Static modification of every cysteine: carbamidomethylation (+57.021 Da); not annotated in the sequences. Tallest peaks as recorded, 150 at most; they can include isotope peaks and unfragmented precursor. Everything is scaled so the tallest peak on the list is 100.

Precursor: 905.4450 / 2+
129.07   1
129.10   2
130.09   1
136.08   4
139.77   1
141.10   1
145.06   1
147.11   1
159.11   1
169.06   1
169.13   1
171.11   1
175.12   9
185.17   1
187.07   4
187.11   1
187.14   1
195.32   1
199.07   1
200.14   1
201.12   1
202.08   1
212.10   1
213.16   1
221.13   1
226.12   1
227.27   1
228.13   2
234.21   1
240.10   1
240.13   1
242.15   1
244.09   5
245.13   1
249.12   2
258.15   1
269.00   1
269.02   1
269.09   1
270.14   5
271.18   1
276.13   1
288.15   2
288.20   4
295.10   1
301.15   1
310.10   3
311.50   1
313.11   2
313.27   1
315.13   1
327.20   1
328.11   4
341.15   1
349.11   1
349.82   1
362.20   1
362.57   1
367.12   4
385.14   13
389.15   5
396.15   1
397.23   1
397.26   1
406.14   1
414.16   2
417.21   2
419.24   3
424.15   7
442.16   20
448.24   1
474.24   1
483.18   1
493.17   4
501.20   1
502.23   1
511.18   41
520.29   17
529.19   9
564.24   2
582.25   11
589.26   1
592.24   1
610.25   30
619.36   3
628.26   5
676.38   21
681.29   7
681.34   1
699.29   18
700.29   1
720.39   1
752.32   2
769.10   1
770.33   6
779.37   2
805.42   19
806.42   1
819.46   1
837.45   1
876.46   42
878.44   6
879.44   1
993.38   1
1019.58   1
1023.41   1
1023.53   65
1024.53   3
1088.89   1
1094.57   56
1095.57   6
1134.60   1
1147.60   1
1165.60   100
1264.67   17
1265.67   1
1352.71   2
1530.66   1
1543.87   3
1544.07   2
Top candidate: QSEGGSVAAFAEGVTMIR
Posterior probability: 0.99
Modified residues: none; Precursor mass error: +1.5 ppm; Protein match: Protein GrpE (grpE, A0A0B7GTD2); Neutral mass: 1808.875 Da; Order taken from the database: Q1-S6
Labelled peaks:
- 1165.60: y11
- 1023.53: y9
- 1094.57: y10
- 876.46: y8
- 676.38: y6
- 442.16: b5-NH3
- 805.42: y7
- 699.29: b8-NH3
- 520.29: y4
- 1264.67: y12
- 385.14: b4-NH3
- 175.12: y1
- 529.19: b6-NH3
- 1095.57: y10 isotope
- 770.33: b9-NH3
- 244.09: internal EGG
- 628.26: b7-NH3
- 187.07: internal EG
- 328.11: b3-NH3
- 288.20: y2
- 619.36: y5
- 419.24: y3
- 1024.53: y9 isotope
- 159.11: internal SV-CO
- 1265.67: y12 isotope
- 258.15: internal SVA
- 187.11: internal SV
- 1147.60: y11-H2O
- 202.08: internal GGS
- 199.07: b2-NH3
- 201.12: internal VT
- 171.11: internal VA
- 240.13: internal SVA-H2O
- 301.15: internal GGSV
- 169.06: internal EG-H2O
- 145.06: internal GS
- 271.18: y2-NH3
- 806.42: y7 isotope
- 242.15: internal VAA
- 245.13: internal MI
- 700.29: b8-NH3 isotope

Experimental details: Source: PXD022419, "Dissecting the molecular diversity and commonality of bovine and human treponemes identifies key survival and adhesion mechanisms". Experimental condition: organism: Treponema phagedenis; material: cell pellet. Cleavage enzyme: trypsin. Measurements were performed with Q Exactive as the instrument.